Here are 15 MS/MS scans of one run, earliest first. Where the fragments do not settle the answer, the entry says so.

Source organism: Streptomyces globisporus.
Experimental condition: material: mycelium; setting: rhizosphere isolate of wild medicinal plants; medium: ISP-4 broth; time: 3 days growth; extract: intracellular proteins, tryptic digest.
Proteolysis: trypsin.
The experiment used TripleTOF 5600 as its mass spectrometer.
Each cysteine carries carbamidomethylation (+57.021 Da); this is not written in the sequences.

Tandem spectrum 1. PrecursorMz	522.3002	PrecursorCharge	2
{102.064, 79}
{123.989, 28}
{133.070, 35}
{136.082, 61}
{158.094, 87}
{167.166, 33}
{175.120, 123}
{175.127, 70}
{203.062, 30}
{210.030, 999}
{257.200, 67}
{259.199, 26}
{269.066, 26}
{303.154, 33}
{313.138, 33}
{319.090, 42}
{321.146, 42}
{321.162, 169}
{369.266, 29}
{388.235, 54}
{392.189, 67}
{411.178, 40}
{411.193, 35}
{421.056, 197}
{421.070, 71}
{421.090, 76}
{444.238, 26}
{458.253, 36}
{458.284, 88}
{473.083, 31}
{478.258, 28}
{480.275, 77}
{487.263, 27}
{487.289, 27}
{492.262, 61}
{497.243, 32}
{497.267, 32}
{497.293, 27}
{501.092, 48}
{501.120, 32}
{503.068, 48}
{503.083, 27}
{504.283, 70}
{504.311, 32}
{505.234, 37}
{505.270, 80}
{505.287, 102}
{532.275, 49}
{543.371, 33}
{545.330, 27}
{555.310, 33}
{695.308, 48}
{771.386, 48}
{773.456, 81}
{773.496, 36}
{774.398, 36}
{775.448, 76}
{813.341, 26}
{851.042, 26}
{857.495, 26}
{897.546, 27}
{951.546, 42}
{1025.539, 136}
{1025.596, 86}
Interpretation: not identified

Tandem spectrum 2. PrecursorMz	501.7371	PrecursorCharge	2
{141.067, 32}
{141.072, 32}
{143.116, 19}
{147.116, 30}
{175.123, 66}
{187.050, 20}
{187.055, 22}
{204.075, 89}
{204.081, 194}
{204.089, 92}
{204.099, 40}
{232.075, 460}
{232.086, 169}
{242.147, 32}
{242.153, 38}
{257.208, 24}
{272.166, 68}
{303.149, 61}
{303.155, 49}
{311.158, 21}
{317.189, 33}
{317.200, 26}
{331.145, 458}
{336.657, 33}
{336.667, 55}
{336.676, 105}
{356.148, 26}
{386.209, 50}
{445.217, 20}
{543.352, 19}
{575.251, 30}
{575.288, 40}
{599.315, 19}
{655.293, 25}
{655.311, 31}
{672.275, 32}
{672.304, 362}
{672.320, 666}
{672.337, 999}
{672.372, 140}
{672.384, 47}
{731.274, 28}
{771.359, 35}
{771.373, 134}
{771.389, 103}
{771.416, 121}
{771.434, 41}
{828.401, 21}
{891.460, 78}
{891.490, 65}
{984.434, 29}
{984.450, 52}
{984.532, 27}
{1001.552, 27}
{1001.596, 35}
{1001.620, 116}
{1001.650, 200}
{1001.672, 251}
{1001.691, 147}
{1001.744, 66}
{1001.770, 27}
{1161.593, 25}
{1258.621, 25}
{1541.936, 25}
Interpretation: unknown

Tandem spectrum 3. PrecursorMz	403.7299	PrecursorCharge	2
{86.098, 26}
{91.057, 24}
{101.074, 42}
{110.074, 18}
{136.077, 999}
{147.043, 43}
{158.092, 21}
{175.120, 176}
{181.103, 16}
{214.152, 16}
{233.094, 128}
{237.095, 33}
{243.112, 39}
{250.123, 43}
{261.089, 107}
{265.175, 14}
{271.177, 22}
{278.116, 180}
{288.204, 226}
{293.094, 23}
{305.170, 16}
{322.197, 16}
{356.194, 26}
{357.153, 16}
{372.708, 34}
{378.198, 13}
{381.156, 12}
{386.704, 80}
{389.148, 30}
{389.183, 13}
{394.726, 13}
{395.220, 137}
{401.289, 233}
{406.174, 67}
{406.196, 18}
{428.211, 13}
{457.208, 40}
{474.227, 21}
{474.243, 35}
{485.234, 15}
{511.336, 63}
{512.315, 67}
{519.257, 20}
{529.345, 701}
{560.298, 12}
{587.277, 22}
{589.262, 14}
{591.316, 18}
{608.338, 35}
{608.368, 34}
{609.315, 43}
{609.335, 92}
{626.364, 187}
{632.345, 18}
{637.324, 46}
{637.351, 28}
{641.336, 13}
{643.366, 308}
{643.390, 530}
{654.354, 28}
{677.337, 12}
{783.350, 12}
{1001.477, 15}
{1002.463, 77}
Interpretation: no reliable match

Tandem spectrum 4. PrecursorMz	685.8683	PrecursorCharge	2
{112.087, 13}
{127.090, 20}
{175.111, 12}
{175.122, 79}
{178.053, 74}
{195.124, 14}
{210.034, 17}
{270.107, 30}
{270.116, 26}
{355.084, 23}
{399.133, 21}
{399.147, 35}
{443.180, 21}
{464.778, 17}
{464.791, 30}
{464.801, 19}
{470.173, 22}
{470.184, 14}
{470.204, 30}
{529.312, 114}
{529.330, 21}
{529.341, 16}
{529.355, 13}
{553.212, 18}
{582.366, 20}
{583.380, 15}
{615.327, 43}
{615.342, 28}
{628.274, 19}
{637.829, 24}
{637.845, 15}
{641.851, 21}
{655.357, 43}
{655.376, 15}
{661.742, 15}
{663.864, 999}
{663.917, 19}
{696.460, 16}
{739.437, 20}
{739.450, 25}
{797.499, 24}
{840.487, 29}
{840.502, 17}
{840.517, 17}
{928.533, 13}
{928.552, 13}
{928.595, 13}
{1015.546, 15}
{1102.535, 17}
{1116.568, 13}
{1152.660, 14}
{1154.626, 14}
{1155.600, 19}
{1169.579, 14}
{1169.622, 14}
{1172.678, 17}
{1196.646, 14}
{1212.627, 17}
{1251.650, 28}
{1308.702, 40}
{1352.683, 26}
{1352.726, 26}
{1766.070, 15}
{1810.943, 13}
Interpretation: not identified

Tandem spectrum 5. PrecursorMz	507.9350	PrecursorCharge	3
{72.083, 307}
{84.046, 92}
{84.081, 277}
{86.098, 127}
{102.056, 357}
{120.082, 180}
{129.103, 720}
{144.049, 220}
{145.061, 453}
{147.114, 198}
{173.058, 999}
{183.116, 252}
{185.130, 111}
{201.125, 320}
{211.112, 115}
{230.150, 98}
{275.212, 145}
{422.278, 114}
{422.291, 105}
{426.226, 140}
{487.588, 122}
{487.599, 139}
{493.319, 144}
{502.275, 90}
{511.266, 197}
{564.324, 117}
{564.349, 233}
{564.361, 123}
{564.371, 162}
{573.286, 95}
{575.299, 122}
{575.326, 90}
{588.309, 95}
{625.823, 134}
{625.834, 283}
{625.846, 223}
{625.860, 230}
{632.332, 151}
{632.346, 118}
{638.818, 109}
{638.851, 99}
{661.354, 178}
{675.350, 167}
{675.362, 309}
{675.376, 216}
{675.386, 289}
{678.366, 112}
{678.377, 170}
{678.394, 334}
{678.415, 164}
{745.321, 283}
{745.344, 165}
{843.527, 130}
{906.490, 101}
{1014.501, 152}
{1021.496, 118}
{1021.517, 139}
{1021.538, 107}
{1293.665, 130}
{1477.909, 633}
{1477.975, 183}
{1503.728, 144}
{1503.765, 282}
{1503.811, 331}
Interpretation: unassigned

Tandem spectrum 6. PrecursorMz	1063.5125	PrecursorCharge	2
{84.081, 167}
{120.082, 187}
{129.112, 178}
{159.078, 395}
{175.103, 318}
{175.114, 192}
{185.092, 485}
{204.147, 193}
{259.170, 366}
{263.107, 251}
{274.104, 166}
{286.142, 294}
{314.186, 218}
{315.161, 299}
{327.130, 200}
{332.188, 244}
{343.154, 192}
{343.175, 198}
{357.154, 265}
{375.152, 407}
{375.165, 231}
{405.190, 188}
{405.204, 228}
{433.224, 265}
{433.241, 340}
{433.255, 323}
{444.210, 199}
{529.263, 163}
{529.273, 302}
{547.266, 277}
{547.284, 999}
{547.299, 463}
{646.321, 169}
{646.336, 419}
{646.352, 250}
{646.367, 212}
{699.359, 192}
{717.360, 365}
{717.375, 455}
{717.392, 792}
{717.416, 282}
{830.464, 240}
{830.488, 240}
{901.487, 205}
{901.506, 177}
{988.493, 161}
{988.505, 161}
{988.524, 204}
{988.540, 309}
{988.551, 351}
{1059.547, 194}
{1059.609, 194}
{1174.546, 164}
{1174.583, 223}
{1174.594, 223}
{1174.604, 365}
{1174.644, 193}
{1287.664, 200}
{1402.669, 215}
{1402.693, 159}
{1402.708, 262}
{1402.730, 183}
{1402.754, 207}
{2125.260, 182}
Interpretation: no peptide assigned

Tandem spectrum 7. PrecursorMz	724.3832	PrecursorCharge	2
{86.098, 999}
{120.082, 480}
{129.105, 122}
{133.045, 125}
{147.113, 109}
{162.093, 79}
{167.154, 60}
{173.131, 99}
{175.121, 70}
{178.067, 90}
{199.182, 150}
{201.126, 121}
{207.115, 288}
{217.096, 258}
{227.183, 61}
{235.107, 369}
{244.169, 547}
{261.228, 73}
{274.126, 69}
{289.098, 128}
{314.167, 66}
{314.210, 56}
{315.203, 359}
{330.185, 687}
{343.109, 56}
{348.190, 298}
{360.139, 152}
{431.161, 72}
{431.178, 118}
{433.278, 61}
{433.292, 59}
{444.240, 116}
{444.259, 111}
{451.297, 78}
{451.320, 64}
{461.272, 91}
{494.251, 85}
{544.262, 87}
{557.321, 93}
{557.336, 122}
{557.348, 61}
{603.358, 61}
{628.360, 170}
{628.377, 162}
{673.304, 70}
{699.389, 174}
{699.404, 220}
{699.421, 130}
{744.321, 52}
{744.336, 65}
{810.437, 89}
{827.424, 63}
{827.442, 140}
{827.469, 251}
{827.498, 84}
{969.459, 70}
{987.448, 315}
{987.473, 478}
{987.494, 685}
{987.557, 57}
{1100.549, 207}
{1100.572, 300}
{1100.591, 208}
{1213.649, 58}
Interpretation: unidentified

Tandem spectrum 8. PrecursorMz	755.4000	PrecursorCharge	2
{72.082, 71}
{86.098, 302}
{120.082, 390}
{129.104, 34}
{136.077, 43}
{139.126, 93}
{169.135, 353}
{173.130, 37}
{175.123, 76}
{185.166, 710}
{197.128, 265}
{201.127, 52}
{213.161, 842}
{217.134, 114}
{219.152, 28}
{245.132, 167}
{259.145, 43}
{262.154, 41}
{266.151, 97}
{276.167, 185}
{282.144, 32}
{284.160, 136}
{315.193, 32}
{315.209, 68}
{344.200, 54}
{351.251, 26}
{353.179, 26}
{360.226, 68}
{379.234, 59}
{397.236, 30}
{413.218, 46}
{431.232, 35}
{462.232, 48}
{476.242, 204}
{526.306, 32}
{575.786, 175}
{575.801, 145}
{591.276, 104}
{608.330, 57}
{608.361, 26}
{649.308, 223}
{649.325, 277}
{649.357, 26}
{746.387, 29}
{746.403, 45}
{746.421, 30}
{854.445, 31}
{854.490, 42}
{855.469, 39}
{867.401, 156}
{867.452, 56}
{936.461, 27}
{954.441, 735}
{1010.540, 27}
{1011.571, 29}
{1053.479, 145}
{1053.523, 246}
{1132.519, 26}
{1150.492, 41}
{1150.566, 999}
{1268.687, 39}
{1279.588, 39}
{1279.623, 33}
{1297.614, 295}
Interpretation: IVFPVSIYDAETR
How sure: 0.80
Next best: IVFPVSIYEAESR (0.15)
The evidence is split between these peptides.
Ion assignments, assuming the first:
- Imm-V, 72.08
- Imm-L/I, 86.10
- Imm-F, 120.08
- Imm-Y, 136.08
- internal-PV-CO, 169.14
- a2, 185.17
- internal-PV, 197.13
- b2, 213.16
- y2-NH3, 259.15
- internal-PVS-H2O, 266.15
- y2, 276.17
- internal-PVS, 284.16
- b3, 360.23
- y4, 476.24
- y10++, 575.79
- y5, 591.28
- y11++, 649.33
- precursor-H2O++, 746.40
- y8, 954.44
- y9, 1053.52
- y10, 1150.57
- y11-H2O, 1279.62

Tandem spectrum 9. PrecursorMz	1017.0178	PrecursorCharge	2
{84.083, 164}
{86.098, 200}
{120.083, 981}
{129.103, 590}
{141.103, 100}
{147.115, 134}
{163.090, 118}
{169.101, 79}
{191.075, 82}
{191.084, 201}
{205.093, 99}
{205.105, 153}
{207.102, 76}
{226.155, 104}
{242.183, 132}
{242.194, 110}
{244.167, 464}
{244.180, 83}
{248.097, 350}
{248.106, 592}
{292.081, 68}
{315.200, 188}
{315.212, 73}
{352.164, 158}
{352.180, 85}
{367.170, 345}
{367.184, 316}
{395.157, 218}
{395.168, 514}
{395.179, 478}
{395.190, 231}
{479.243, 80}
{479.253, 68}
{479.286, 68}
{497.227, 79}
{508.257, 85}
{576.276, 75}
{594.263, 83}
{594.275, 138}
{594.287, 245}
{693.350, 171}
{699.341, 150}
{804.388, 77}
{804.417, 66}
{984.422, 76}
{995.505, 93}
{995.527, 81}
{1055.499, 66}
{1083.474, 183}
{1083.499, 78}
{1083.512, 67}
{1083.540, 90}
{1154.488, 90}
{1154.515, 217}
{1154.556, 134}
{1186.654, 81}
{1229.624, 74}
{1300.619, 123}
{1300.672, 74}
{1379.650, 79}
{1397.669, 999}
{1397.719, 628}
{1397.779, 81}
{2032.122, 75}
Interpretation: no reliable match

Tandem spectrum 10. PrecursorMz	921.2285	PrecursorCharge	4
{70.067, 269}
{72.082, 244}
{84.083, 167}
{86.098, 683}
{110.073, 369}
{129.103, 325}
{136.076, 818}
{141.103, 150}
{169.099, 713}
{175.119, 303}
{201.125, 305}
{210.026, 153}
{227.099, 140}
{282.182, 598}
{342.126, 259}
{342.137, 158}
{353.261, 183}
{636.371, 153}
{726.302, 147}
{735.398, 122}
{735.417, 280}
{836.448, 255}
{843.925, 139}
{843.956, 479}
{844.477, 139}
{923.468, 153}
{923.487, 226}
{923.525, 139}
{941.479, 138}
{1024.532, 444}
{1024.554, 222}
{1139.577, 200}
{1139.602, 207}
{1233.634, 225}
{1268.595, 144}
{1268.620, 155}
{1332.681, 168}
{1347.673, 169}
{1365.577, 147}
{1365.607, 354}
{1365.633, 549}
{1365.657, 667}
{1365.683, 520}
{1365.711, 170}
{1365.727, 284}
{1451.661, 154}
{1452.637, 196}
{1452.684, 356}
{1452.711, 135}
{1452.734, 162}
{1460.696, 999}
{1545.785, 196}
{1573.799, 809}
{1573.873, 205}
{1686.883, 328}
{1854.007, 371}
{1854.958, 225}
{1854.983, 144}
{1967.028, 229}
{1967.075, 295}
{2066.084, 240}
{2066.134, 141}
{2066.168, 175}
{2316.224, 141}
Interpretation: no peptide assigned

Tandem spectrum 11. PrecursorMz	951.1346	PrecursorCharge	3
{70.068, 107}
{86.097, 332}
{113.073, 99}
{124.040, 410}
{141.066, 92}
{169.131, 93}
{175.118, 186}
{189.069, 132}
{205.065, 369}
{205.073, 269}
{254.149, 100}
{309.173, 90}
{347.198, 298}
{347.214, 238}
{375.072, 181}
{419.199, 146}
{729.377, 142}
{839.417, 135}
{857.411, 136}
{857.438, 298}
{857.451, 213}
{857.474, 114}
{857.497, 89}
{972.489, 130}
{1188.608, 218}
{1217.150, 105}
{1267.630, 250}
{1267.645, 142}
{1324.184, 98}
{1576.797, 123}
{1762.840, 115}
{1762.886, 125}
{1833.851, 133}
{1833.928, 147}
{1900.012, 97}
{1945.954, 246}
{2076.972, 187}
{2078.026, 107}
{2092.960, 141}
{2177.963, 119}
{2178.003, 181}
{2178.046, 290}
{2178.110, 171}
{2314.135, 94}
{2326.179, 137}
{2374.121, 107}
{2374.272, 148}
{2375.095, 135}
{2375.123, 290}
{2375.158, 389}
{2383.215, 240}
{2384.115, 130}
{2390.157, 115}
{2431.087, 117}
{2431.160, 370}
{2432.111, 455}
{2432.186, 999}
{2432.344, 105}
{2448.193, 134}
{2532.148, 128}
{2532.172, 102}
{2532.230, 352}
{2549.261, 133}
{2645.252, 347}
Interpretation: no confident match

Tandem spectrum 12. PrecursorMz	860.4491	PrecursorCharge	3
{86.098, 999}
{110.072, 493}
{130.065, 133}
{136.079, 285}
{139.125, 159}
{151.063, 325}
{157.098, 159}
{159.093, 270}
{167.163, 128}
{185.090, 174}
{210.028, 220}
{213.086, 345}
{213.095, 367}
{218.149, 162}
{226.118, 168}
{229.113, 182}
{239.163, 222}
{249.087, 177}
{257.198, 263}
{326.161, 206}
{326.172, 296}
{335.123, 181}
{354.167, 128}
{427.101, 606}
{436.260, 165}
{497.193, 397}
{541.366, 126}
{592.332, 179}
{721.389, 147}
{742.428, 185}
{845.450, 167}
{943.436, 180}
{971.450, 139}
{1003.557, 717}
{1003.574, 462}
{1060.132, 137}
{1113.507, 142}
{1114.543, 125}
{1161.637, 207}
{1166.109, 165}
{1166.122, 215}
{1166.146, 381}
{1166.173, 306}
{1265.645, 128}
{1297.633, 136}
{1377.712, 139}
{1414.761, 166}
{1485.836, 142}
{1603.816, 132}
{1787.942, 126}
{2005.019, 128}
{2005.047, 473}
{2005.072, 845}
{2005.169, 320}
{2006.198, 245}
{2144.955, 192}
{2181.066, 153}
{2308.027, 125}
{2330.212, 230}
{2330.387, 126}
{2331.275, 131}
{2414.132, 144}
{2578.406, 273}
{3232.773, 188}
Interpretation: TM[Oxidation]PDLPPQIGVLVELDKADAELAK
How sure: 0.60
Next best: none close
Ion assignments:
- Imm-L/I, 86.10
- b2-CH4SO, 185.09
- y2, 218.15
- b2, 249.09
- y19++, 1003.56
- y22++, 1166.15
- y13, 1414.76
- y22, 2331.28

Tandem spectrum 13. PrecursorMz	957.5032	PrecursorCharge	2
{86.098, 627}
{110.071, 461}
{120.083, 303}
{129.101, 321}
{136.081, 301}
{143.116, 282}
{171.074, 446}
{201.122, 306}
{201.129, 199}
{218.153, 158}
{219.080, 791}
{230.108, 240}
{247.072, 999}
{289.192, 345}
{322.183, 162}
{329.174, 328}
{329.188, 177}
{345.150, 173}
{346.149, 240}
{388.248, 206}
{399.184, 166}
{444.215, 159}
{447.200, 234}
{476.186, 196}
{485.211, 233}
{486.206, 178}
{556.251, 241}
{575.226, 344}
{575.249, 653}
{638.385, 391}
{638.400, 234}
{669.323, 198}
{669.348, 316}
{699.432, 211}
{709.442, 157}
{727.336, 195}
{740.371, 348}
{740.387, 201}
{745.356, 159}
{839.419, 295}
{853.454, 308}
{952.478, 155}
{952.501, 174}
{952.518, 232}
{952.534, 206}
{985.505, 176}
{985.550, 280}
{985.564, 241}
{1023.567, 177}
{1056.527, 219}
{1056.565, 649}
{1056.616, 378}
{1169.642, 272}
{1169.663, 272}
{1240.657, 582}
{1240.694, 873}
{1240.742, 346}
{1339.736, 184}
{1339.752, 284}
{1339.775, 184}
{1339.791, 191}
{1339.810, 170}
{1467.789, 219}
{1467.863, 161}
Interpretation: DMVTGAVALAEFAHIVAAK
How sure: 0.99
Next best: none close
Molecular formula: C86H140N22O25S
Error: -8.5 ppm
Intensity explained: 45%
Bonds covered: 12 of 18
Ion assignments:
- Imm-L/I, 86.10
- Imm-H, 110.07
- Imm-F, 120.08
- y1-H2O, 129.10
- y2-NH3, 201.12
- y2, 218.15
- a2, 219.08
- b2, 247.07
- y3, 289.19
- b3, 346.15
- y4, 388.25
- b5-H2O, 486.21
- b6, 575.25
- y6, 638.40
- y7, 709.44
- b8-H2O, 727.34
- b8, 745.36
- y9, 985.55
- y10, 1056.57
- y11, 1169.66
- y12, 1240.69
- y13, 1339.78

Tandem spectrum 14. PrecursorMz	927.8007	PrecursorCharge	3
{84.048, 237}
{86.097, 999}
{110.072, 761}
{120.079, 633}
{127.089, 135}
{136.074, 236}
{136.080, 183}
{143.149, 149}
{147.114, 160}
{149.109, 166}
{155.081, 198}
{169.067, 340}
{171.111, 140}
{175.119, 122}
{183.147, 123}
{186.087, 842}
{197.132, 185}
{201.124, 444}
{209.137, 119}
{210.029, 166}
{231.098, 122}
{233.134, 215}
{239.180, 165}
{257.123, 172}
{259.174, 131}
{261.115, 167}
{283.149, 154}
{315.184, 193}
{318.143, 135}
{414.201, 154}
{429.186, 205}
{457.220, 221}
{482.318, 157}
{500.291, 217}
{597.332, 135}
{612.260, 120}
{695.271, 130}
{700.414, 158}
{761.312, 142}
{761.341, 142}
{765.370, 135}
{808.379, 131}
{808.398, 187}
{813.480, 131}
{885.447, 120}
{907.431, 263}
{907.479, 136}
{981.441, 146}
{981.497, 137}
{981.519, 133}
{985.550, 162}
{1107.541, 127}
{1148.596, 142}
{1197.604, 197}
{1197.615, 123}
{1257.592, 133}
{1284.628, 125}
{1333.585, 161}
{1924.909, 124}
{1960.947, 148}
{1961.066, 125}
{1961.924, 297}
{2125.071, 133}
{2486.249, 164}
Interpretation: GQLDLETLLAEDSTFYGDLFAHVVK
How sure: 0.90
Next best: none close
Molecular formula: C127H193N29O41
Error: -3.8 ppm
Intensity explained: 33%
Bonds covered: 7 of 24
Taxon: Streptomyces globisporus
Ion assignments:
- Imm-L/I, 86.10
- Imm-H, 110.07
- Imm-F, 120.08
- Imm-Y, 136.07
- y1, 147.11
- b2, 186.09
- b4, 414.20
- y4, 482.32
- y6, 700.41
- y9, 985.55
- y10, 1148.60

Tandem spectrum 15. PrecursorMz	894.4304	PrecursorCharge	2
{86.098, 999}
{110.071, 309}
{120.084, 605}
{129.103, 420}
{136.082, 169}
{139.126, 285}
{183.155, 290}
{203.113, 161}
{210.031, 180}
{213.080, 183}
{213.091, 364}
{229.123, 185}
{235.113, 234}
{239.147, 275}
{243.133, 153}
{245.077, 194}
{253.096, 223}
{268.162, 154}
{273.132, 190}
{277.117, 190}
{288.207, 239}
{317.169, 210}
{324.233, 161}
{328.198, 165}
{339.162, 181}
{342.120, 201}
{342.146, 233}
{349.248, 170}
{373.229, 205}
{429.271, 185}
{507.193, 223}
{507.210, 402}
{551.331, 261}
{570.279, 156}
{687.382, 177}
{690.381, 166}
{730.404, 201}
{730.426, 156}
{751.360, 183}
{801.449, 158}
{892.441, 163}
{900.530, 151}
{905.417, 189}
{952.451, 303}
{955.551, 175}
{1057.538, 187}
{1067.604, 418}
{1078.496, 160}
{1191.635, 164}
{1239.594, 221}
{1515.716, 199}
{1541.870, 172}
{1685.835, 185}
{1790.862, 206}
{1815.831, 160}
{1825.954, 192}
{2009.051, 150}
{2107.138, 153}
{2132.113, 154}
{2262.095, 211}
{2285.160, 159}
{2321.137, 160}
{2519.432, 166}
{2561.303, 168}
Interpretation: no reliable match